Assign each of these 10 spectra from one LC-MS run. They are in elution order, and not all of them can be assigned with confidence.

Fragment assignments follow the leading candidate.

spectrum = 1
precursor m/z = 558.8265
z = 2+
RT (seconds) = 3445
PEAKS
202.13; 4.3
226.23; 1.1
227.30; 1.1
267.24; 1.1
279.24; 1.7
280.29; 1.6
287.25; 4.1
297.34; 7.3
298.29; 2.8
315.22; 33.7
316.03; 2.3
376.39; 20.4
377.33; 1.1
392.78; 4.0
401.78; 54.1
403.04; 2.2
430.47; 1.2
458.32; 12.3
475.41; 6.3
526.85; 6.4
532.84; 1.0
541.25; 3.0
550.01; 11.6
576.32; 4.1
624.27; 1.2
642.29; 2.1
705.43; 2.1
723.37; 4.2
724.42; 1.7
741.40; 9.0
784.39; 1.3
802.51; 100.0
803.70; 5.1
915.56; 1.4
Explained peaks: 802.51 is y5, 401.78 is y5++, 315.22 is b3, 376.39 is y1, 458.32 is y2-NH3 or y6++, 550.01 is p-H2O++, 741.40 is b7, 475.41 is y2, 803.70 is y5 M+1, 202.13 is b2, 723.37 is b7-H2O, 287.25 is a3, 576.32 is y3, 392.78 is y5-H2O++, 541.25 is b5, 705.43 is y4, 642.29 is b6, 624.27 is b6-H2O, 377.33 is y1 M+1
ID: NSLPETVK[+229.1629]
Estimated probability: 99%
Formula: C46[13C]4H86N11[15N]O16
Order not fixed by the main ion series: N1-S2

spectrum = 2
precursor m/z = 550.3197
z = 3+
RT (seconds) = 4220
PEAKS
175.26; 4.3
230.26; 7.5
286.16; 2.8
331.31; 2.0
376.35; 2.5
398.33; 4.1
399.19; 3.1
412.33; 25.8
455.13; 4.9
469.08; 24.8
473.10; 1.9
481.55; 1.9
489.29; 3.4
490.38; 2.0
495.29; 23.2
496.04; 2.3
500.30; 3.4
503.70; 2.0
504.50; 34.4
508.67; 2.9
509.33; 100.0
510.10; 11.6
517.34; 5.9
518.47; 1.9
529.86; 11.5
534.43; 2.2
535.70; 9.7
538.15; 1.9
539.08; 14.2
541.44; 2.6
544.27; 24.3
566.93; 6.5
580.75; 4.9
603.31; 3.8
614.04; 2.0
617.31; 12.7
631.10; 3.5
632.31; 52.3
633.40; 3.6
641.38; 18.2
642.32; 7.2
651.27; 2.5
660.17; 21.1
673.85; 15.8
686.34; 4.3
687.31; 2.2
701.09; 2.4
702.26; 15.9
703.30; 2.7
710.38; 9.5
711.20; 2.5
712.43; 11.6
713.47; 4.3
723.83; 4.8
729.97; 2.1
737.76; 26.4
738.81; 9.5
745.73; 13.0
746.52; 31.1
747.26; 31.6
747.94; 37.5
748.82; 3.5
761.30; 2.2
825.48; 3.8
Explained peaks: 509.33 is y7++, 632.31 is b4, 737.76 is b10++, 495.29 is b5++, 660.17 is y10++ or y6, 702.26 is b9++, 673.85 is b8++, 617.31 is b7++, 566.93 is y8++, 517.34 is b3, 175.26 is y1, 633.40 is b4 M+1, 489.29 is a3, 286.16 is y3-NH3, 331.31 is b1, 518.47 is b3 M+1
ID: [+229.1629]-TGEN[+0.9840]K[+229.1629]PFLGAR
Estimated probability: 99%
Formula: C68[13C]8H123N17[15N]2O21
Order not fixed by the main ion series: G2-E3, P6-F7

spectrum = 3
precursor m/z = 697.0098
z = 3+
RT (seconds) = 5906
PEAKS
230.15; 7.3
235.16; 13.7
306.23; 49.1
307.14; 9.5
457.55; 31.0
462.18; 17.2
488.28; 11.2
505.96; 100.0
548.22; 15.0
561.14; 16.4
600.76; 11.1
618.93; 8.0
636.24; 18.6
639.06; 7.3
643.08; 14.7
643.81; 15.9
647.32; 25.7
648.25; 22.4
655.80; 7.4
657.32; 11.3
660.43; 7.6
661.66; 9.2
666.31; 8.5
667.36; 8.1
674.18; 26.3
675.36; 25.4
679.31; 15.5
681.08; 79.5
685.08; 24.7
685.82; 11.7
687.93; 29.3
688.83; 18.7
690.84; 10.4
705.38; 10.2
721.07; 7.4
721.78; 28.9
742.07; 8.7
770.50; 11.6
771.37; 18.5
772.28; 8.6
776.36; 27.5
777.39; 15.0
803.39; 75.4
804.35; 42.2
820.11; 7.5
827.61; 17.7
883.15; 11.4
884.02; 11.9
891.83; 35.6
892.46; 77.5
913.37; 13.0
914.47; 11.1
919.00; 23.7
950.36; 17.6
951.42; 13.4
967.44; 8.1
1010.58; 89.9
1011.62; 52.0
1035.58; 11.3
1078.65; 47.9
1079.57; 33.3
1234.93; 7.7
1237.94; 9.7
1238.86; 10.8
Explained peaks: 505.96 is y8++, 1010.58 is y8, 892.46 is b13++, 803.39 is b5, 1011.62 is y8 M+1, 306.23 is y2, 804.35 is b5 M+1, 457.55 is y7++, 721.78 is b10++, 776.36 is y6, 674.18 is b4, 647.32 is y5, 771.37 is b11++, 950.36 is b6, 643.81 is y10++, 777.39 is y6 M+1, 548.22 is y4, 951.42 is b6 M+1, 913.37 is y7, 657.32 is b9++ or b4-NH3, 488.28 is b3
ID: [+229.1629]-NSGWEFQ[+0.9840]PHEVIEMR
Estimated probability: 40%
Could also be: [+229.1629]-N[+0.9840]SGWEFQPHEVIEMR (30%); [+229.1629]-NSGWEFQPHEVIEMR via the M+1 peak (15%)
Either deamidation, or the instrument picked a heavier isotope.

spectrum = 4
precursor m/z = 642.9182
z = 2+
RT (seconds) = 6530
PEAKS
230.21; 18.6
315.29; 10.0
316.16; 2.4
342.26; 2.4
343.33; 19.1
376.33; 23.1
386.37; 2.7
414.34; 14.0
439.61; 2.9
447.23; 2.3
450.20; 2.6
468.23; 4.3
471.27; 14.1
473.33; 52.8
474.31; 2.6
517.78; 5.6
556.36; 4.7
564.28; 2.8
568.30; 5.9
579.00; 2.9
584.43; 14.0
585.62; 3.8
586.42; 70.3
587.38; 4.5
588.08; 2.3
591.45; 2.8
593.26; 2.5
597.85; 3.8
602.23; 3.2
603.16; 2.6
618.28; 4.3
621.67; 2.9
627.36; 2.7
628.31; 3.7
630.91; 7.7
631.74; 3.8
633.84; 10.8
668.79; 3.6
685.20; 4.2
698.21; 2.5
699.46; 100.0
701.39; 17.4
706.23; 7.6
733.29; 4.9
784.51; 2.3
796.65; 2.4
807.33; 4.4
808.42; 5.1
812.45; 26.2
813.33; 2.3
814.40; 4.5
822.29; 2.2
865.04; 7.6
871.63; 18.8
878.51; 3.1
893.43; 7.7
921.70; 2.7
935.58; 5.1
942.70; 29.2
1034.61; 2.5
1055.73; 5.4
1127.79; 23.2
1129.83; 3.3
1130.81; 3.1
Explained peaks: 699.46 is b4, 586.42 is y3, 473.33 is y2, 942.70 is y6, 812.45 is b5, 376.33 is y1, 343.33 is b1, 701.39 is y4, 471.27 is b2, 584.43 is b3, 633.84 is p-H2O++, 315.29 is a1, 556.36 is a3, 587.38 is y3 M+1, 585.62 is b3 M+1, 474.31 is y2 M+1, 784.51 is a5, 813.33 is b5 M+1
ID: [+229.1629]-LQLN[+0.9840]LPK[+229.1629]
Estimated probability: 99%
Formula: C54[13C]8H107N11[15N]2O15
Order not fixed by the main ion series: none

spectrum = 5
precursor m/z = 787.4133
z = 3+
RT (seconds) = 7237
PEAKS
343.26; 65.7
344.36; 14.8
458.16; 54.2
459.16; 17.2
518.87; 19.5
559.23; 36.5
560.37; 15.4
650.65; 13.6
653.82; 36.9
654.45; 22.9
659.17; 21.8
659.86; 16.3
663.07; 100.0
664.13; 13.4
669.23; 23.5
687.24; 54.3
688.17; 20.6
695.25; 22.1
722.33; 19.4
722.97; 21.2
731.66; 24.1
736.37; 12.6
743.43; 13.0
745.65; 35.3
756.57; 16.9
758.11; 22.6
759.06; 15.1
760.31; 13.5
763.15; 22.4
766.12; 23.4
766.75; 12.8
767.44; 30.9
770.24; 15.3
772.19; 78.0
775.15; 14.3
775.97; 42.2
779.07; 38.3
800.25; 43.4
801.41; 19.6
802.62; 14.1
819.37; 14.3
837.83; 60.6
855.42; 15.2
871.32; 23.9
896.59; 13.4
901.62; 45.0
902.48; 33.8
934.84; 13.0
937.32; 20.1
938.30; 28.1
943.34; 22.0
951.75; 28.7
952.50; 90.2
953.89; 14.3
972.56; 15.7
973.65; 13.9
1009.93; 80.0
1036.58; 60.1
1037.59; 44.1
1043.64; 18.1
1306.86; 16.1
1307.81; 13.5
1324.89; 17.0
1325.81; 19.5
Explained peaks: 663.07 is y13++, 1009.93 is b21++, 343.26 is y3, 837.83 is b18++, 1036.58 is b11, 687.24 is y6, 458.16 is y4, 901.62 is b19++, 1037.59 is b11 M+1, 800.25 is y7, 559.23 is y5, 745.65 is b16++, 871.32 is y8, 669.23 is y6-H2O, 695.25 is b15++, 659.17 is b14++, 688.17 is y6 M+1, 937.32 is b10, 801.41 is y7 M+1, 518.87 is b11++, 1043.64 is y10, 459.16 is y4 M+1, 972.56 is y9, 560.37 is y5 M+1, 736.37 is b16-H2O++
ID: DHEAVASLGGVPAIATALQTDPAR
Estimated probability: 90%
Formula: C101H166N30O35
Order not fixed by the main ion series: D1-G10, P12-I14, P22-R24

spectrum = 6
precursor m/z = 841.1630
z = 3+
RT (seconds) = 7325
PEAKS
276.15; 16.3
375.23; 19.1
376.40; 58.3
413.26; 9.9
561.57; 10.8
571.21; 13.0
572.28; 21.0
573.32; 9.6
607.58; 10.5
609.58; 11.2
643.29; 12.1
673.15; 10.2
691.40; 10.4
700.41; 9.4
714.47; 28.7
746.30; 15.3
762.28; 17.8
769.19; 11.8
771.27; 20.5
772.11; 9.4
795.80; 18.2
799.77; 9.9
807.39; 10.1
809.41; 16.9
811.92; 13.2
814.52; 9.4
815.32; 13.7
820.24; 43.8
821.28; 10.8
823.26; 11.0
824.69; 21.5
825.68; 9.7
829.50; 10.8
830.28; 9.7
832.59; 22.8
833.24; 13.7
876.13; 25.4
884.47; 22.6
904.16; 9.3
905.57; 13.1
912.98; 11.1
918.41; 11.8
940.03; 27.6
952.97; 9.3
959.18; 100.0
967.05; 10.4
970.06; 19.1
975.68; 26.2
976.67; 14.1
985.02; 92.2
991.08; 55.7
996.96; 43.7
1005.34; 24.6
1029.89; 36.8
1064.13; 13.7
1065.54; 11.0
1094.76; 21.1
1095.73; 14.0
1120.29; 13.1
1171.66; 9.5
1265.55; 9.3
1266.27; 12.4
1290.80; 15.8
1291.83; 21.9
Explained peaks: 376.40 is y1, 714.47 is y5, 940.03 is b16++, 975.68 is b17++, 876.13 is b14++, 884.47 is y7, 1094.76 is y9, 572.28 is y3, 970.06 is y18++, 1290.80 is b10, 1095.73 is y9 M+1, 643.29 is y4, 609.58 is y17+++, 807.39 is b4-NH3, 573.32 is y3 M+1
ID: [+229.1629]-YW[+3.9949]IQPAGGLAHPLLGAAPVK[+229.1629]
Estimated probability: 85%
Could also be: something else (15%)
Formula: C114[13C]8H191N27[15N]2O28
Order not fixed by the main ion series: Y1-W2, Q4-A10, P12-L13, P18-V19

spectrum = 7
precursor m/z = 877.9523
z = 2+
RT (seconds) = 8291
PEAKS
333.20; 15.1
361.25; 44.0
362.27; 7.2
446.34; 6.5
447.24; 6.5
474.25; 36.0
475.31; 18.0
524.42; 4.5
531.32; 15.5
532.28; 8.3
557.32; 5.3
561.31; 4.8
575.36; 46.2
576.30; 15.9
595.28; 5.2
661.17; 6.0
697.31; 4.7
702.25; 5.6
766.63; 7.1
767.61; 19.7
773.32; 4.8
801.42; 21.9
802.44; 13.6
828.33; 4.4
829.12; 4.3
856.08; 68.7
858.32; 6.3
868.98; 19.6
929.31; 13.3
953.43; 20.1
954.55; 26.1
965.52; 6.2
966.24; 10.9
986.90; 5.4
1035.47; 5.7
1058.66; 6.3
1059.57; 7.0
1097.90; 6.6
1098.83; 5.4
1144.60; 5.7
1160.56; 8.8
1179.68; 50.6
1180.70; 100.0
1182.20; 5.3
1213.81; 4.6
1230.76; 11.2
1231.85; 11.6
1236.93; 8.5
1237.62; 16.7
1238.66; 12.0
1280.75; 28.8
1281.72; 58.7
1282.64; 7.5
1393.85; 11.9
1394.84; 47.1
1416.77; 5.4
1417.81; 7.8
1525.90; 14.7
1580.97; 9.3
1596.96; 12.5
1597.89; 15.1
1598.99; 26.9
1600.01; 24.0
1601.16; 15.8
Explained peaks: 1179.68 is y9, 575.36 is b3, 361.25 is b1, 474.25 is b2, 1280.75 is y10, 801.42 is b5, 953.43 is y7, 576.30 is b3 M+1, 333.20 is a1, 802.44 is b5 M+1, 1393.85 is y11, 1230.76 is b9, 362.27 is b1 M+1, 446.34 is a2, 1058.66 is b7, 1416.77 is b10, 557.32 is b3-H2O, 595.28 is y4, 773.32 is a5, 697.31 is y11++, 524.42 is y3
ID: [+229.1629]-MITPEAWTAWYR via the M+1 peak
Estimated probability: 99%
Formula: C80[13C]4H121N18[15N]O20S
Order not fixed by the main ion series: P4-E5, A6-W7, Y11-R12

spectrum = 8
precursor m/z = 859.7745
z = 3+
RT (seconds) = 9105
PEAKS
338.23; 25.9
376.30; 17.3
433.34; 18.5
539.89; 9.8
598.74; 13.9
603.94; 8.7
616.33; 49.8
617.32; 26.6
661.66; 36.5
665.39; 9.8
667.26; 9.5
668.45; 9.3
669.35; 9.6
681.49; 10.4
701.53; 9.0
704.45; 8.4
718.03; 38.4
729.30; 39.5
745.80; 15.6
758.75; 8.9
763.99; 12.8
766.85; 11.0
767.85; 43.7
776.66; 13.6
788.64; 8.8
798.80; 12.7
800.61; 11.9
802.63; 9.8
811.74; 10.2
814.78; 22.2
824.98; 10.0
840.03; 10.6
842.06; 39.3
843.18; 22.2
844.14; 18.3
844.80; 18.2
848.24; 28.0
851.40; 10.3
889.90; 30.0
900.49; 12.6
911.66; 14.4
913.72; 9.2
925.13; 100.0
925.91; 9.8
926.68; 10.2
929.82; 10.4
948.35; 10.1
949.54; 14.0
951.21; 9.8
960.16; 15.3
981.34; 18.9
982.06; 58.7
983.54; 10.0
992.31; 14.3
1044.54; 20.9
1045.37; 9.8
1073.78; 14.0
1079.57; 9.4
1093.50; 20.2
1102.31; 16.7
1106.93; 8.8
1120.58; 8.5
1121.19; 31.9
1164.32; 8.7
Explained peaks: 925.13 is b16++, 616.33 is y4, 767.85 is b13++, 729.30 is y5, 718.03 is b12++, 661.66 is b11++, 617.32 is y4 M+1, 338.23 is y2, 1044.54 is y8, 949.54 is b8, 800.61 is y6, 824.98 is b14++, 1045.37 is y8 M+1, 603.94 is b10++, 1120.58 is b19++
ID: [+229.1629]-GPAPVNAIEQDIVDEAIN[+0.9840]YYR
Estimated probability: 85%
Could also be: something else (15%)
Formula: C112[13C]4H178N27[15N]O38
Order not fixed by the main ion series: G1-I8, E9-Q10, N18-Y19, Y20-R21

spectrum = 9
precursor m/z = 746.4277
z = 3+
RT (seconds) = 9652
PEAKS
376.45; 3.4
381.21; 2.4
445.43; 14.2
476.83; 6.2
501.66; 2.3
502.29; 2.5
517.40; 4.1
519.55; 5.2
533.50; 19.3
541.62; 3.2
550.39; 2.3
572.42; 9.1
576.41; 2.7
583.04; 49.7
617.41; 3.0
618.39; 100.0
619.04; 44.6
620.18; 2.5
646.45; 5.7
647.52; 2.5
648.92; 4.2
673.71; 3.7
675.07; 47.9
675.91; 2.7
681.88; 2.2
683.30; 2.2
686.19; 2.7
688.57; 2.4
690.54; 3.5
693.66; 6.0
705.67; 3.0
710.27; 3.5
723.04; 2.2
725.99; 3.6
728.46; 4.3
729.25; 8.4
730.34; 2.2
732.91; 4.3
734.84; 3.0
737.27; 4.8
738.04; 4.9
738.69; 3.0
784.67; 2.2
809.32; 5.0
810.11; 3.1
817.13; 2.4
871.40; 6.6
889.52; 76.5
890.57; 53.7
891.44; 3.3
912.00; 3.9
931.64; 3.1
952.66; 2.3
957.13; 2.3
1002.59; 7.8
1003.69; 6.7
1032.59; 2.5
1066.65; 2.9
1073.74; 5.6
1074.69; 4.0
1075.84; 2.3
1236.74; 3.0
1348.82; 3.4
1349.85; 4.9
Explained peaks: 618.39 is b10++, 889.52 is y7, 890.57 is y7 M+1, 583.04 is b9++, 675.07 is b11++, 533.50 is b8++, 445.43 is y7++ or a2, 572.42 is b3, 1002.59 is y8, 1073.74 is y9, 517.40 is y4, 1074.69 is y9 M+1, 1348.82 is b11, 952.66 is b7
ID: [+229.1629]-GWVPPADLVALPFQTQIR
Estimated probability: 90%
Formula: C103[13C]4H166N25[15N]O26
Order not fixed by the main ion series: G1-V3, P4-D7, P12-Q14, T15-R18

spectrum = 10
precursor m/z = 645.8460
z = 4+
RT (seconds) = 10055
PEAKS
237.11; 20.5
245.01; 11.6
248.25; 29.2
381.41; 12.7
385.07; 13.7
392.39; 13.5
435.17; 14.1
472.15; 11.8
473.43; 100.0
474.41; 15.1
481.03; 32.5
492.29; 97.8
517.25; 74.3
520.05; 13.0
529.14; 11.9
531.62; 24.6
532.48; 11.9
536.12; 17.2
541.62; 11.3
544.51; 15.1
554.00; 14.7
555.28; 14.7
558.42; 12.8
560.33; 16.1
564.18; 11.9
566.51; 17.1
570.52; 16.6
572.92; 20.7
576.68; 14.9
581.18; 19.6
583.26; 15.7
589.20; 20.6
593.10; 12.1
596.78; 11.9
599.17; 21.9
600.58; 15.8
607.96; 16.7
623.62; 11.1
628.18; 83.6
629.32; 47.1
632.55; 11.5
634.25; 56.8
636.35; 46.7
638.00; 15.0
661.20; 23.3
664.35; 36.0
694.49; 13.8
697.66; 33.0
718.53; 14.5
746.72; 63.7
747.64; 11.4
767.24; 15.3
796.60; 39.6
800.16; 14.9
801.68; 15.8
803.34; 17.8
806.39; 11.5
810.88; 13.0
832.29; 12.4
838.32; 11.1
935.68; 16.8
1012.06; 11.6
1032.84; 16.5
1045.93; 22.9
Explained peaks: 473.43 is y2, 517.25 is b3-H2O or b8++, 746.72 is b12++, 664.35 is b4, 560.33 is y3, 474.41 is y2 M+1, 638.00 is b10-H2O++, 718.53 is y11++, 832.29 is b6
ID: [+229.1629]-TFGEPAEALFQALAEDTSPK[+229.1629]
Estimated probability: 90%
Formula: C111[13C]8H184N24[15N]2O37
Order not fixed by the main ion series: T1-E4, P5-A6, E7-L9, F10-A12, L13-T17, P19-K20

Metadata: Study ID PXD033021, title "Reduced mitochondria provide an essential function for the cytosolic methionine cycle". The sample originates from Paratrimastix pyriformis. Experimental condition: material: cells; tmt channels: differential centrifugation subcellular fractions (LOPIT). Protease for the digest: trypsin. Acquisition: CID on Orbitrap Fusion. Fragment m/z values are accurate only to about 0.5.